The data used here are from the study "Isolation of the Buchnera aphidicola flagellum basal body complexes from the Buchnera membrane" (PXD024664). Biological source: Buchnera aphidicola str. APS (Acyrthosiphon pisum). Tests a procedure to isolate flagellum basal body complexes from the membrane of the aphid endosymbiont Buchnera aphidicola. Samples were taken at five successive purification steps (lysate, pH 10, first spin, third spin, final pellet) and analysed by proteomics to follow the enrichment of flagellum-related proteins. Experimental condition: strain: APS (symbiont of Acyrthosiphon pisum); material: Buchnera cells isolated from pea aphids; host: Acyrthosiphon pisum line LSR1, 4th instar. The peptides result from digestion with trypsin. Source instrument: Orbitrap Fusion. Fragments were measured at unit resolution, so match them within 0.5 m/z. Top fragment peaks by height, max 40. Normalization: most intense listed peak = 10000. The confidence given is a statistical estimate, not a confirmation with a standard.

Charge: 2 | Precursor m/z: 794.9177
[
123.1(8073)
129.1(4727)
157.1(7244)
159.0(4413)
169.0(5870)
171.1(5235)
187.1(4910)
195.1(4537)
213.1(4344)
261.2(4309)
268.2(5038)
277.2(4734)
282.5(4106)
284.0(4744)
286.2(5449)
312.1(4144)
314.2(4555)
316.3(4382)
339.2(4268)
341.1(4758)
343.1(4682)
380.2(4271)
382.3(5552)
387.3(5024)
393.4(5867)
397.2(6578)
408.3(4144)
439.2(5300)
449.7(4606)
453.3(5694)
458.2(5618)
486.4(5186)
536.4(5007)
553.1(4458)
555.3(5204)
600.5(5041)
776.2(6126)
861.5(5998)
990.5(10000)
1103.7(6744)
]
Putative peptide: VGEEAIETILAAMNK, probability 0.90
Mods: none
Formula: C68H117N17O24S
Theoretical neutral mass: 1587.8178 Da
Explained intensity: 29%
Bond coverage: 6 of 14
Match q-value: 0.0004
Measured neutral mass: 1587.821 Da
Peak annotations:
y(2)	261.2
y(8)	861.5
y(9)	990.5
y(10)	1103.7
b(2)	157.1
b(3)	286.2
b(5)	486.4
b(3)-H2O	268.2
b(4)-H2O	397.2
a(2)	129.1